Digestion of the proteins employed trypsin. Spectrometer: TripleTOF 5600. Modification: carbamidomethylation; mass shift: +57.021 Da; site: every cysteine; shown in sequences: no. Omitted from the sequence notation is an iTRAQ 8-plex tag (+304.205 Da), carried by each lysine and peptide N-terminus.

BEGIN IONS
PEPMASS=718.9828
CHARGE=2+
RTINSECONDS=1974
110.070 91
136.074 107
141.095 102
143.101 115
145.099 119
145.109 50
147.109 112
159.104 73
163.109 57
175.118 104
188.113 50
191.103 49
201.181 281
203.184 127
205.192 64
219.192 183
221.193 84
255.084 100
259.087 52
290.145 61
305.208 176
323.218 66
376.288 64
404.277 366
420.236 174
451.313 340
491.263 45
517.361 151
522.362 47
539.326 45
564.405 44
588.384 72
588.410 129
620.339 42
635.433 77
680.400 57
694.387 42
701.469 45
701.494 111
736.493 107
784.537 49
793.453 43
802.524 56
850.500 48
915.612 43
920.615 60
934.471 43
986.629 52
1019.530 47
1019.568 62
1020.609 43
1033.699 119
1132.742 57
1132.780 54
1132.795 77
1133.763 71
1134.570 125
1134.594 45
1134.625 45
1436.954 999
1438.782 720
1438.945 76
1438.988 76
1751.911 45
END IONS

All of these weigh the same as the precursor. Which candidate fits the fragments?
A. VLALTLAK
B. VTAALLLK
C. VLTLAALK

VLALTLAK, candidate A. Match counts for b and y ions: 12 for A, 4 for B and 8 for C.

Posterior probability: 0.99
Marked peaks: 376.288 is a1, 404.277 is b1, 451.313 is y1, 517.361 is b2, 522.362 is y2, 588.410 is b3, 635.433 is y3, 701.494 is b4, 736.493 is y4, 784.537 is b5-H2O, 802.524 is b5, 915.612 is b6, 920.615 is y6, 1033.699 is y7